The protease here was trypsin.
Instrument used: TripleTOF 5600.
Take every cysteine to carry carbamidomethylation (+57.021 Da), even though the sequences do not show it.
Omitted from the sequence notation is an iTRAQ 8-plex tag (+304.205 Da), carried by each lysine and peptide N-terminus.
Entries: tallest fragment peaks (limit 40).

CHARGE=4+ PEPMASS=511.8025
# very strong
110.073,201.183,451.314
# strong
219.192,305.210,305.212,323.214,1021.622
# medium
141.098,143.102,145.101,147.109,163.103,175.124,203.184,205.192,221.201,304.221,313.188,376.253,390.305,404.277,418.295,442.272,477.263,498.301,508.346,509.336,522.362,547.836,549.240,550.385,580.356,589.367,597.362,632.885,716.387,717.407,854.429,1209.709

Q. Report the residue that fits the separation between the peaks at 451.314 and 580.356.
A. Taking the difference yields 129.042, in agreement with glutamate (E), residue mass 129.043.

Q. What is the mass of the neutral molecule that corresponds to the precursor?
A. The m/z less the proton mass (1.00728), all multiplied by 4, is 2043.181 Da.

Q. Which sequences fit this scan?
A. KEEVVAAEEK
Confidence: 99%

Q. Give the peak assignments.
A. {"451.31": "y1", "305.21": "tag ion", "498.30": "b3^2+", "632.89": "b6^2+", "580.36": "y2", "597.36": "b5^2+", "547.84": "b4^2+"}

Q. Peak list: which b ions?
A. b3, b4, b5 and b6.